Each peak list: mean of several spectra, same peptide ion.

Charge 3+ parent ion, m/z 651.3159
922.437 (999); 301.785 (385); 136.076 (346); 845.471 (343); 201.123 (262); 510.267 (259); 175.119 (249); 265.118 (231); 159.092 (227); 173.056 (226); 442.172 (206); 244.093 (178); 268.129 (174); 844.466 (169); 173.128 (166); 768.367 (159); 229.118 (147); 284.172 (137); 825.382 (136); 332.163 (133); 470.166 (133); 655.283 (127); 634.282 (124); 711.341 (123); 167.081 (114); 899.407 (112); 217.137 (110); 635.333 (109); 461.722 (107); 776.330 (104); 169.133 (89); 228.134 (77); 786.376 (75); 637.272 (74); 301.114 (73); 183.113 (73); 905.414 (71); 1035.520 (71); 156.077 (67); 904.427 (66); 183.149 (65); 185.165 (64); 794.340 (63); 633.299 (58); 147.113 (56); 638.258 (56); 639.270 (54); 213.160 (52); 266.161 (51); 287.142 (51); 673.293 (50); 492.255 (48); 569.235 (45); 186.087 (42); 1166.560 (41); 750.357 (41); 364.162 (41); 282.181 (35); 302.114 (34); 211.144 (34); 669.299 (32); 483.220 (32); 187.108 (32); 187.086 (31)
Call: QGDWVSIMIPNSNPEHK (99%)
Modified residues: none
Protein match: Lipoprotein-releasing system transmembrane protein LolE (lolE, P75958)
Location: 162-178
Residues the ladder does not order: Q1-G2, W4-S6, S12-N13, P14-E15
Fragment ions:
147.113  y1
159.092  Imm-W
186.087  b2
266.161  y2-H2O
284.172  y2
301.114  b3
302.114  b3 isotope
332.163  internal-SIM
364.162  internal-PEH
461.722  y8^2
470.166  b4-NH3
492.255  y4-H2O
510.267  y4
569.235  b5-NH3
639.270  internal-PNSNPE
655.283  b6-H2O
673.293  b6
711.341  y6
768.367  b7-H2O
786.376  b7
825.382  y7
899.407  b8-H2O
904.427  y8-H2O
905.414  y8-NH3
922.437  y8
1035.520  y9
1166.560  y10

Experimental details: The sample originates from Escherichia coli. Fragmented using HCD.